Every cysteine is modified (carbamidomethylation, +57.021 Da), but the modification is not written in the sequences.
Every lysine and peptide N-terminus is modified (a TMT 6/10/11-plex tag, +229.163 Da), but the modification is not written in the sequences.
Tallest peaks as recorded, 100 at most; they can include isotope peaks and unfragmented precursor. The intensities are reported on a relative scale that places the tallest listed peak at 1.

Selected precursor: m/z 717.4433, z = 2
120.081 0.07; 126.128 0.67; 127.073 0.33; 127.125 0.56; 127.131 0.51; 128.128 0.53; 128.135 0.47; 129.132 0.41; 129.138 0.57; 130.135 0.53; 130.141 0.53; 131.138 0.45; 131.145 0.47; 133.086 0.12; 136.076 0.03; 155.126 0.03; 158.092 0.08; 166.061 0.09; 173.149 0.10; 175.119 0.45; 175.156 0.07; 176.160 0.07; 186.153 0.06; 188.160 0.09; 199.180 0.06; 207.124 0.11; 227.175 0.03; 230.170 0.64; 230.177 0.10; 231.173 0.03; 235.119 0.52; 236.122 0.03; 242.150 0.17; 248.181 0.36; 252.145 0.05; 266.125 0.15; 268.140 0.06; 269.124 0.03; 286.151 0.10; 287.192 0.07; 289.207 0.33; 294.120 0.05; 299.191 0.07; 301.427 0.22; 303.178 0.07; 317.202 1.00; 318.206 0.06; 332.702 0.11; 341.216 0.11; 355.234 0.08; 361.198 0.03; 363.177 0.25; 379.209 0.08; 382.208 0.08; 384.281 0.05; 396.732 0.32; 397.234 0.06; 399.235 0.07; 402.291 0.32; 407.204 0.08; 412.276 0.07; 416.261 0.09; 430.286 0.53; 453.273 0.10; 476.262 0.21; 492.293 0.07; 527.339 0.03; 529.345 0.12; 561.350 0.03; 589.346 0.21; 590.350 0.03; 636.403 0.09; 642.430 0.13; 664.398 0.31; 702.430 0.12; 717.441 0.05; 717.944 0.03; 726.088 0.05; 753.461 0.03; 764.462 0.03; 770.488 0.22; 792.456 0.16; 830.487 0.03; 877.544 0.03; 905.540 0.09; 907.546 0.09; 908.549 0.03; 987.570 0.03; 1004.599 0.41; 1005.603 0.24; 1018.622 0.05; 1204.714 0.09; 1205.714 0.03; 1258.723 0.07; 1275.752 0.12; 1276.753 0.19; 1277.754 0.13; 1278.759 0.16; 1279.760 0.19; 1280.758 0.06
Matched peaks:
126.128: reporter
127.125: reporter
127.131: reporter
128.128: reporter
128.135: reporter
129.132: reporter
129.138: reporter
130.135: reporter
130.141: reporter
131.138: reporter
131.145: reporter
158.092: y(1)-NH3
175.119: y(1)
199.180: int. LL-CO
207.124: int. PH-CO
227.175: int. LL
230.170: cleaved tag
231.173: cleaved tag isotope
235.119: int. PH
236.122: int. PH isotope
242.150: int. QL
266.125: int. HQ
286.151: y(2)-NH3
289.207: a(1)
303.178: y(2)
317.202: b(1)
318.206: b(1) isotope
355.234: int. QLL
363.177: int. PHQ
379.209: int. HQL
396.732: b(5)^2+
397.234: b(5)^2+ isotope
399.235: y(3)-NH3
402.291: a(2)
412.276: b(2)-H2O
416.261: y(3)
430.286: b(2)
453.273: b(6)^2+
476.262: int. LPHQ
492.293: int. HQLL
527.339: b(3)
529.345: y(4)
589.346: int. PHQLL
590.350: int. PHQLL isotope
636.403: a(4)
642.430: y(5)
664.398: b(4)
702.430: int. PHQLLL
717.441: prec^2+
717.944: prec^2+ isotope
753.461: y(6)-NH3
764.462: a(5)
770.488: y(6)
792.456: b(5)
877.544: a(6)
905.540: b(6)
907.546: y(7)
908.549: y(7) isotope
987.570: y(8)-NH3
1004.599: y(8)
1005.603: y(8) isotope
1018.622: b(7)
Plausible peptides: {"SLPHQLLLQR": 0.99}
Modified residues: only the fixed ones
Calculated monoisotopic mass: 1432.8717 Da
Bonds covered: 9 of 9
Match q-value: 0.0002
Organism: Mus musculus
Measured neutral mass: 1432.872 Da

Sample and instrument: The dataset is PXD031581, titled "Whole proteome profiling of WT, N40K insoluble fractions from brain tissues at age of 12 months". The sample under study is from Mus musculus. The sample: run type: fraction series; material: hippocampus; time: 12 months of age; extract: RIPA-insoluble fraction (8 M urea, 2% SDS); tmt mix: wild type and N40K transgenic; fraction: 25. enzyme=trypsin. Data were collected with HCD fragmentation on Q Exactive HF.